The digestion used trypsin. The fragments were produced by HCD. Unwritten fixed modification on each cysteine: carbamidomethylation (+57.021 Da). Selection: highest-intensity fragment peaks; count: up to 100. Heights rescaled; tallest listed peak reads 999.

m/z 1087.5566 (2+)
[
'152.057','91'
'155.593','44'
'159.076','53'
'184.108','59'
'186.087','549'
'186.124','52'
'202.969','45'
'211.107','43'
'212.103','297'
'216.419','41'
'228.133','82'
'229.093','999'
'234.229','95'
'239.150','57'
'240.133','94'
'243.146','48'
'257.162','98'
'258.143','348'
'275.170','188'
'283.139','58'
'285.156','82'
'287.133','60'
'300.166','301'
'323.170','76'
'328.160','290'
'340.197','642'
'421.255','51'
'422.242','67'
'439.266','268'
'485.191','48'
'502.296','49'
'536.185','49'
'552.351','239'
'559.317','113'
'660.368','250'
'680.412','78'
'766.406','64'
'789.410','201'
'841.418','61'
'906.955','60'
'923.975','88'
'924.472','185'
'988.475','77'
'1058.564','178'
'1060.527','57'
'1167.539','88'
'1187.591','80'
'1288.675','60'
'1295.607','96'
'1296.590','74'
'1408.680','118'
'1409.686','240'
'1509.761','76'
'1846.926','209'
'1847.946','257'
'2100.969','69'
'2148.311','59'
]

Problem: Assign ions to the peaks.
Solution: 275.17 -> y2, 502.30 -> y4, 559.32 -> y5, 660.37 -> y6, 789.41 -> y7, 1167.54 -> y10, 1295.61 -> y11, 1408.68 -> y12, 1846.93 -> y16, 923.98 -> y16(2+), 229.09 -> b2, 328.16 -> b3, 257.16 -> y2-18, 258.14 -> y2-17, 300.17 -> a3, 159.08 -> int TG, 184.11 -> int PN-28, 186.09 -> int GQ, 212.10 -> int PN, 228.13 -> int QV, 243.15 -> int NK, 285.16 -> int GQV, 287.13 -> int TGQ, 340.20 -> int PNK, 439.27 -> int VPNK, 552.35 -> int PNKVI, 924.47 -> y16(2+) isotope

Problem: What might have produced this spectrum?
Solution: (+43.01)-ANVPNKVIQCFAETGQVQK - 99%

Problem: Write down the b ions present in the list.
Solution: b2 and b3.

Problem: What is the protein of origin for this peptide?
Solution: Clathrin heavy chain 1 (CLTC, Q00610), residues 482 to 500.

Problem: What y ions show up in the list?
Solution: y2, y4, y5, y6, y7, y10, y11, y12 and y16.